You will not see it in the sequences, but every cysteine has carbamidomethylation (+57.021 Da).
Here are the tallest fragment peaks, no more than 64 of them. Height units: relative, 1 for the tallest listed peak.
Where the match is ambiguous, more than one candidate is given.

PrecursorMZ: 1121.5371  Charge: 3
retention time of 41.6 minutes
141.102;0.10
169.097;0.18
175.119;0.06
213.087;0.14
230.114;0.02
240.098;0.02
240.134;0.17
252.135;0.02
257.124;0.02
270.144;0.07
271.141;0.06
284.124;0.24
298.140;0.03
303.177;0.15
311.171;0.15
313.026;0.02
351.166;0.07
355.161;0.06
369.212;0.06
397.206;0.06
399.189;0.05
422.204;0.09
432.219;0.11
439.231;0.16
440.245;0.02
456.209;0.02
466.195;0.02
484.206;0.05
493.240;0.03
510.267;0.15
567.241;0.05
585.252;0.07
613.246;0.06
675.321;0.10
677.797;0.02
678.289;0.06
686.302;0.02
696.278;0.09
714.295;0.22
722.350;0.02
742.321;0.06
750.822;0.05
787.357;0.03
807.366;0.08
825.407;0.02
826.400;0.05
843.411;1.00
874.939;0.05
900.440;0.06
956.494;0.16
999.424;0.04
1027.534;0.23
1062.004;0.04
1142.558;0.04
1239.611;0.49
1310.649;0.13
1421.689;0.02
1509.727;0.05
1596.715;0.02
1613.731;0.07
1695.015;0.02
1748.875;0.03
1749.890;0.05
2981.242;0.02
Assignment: TPAEGEEPSTSGTQQLPAAAQAPDALPAGWEQR at M+1 - 0.90
Theoretical neutral mass: 3360.5858 Da; Intensity explained: 87%; Backbone bonds with an ion: 17 of 32; Protein: NEDD4-like E3 ubiquitin-protein ligase WWP2 (WWP2, O00308); Organism: Homo sapiens; Neutral mass: 3361.589 Da (M+1 peak); Residues the ladder does not order: T1-A3, P8-T10, S11-L16, P17-Q21, P27-A28, G29-W30
Fragment ions:
* 175.119 = y1 +R
* 303.177 = y2 +Q
* 432.219 = y3 +E
* 675.321 = y5 +GW
* 843.411 = y7 +PA
* 422.204 = y7^2
* 956.494 = y8 +L
* 1027.534 = y9 +A
* 1142.558 = y10 +D
* 1239.611 = y11 +P
* 1310.649 = y12 +A
* 1748.875 = y17
* 874.939 = y17^2
* 270.144 = b3 +TPA
* 399.189 = b4 +E
* 456.209 = b5 +G
* 585.252 = b6 +E
* 714.295 = b7 +E
* 999.424 = b10 +PST
* 1613.731 = b16
* 825.407 = y7-H2O
* 1421.689 = y13-NH3
* 252.135 = b3-H2O
* 567.241 = b6-H2O
* 696.278 = b7-H2O
* 1596.715 = b16-NH3
* 686.302 = a7
* 141.102 = int(PA-CO)
* 169.097 = int(PA)
* 213.087 = int(PD)
* 230.114 = int(TQ)
* 240.134 = int(PAA)
* 257.124 = int(QQ)
* 271.141 = int(AAQ)
* 284.124 = int(APD)
* 298.140 = int(PAE)
* 311.171 = int(PAAA)
* 355.161 = int(PAEG)
* 397.206 = int(PDAL)
* 439.231 = int(PAAAQ)
* 484.206 = int(PAEGE)
* 510.267 = int(PAAAQA)
* 613.246 = int(PAEGEE)
* 1749.890 = y17 isotope

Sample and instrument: Derived from Homo sapiens. Ions fragmented via HCD.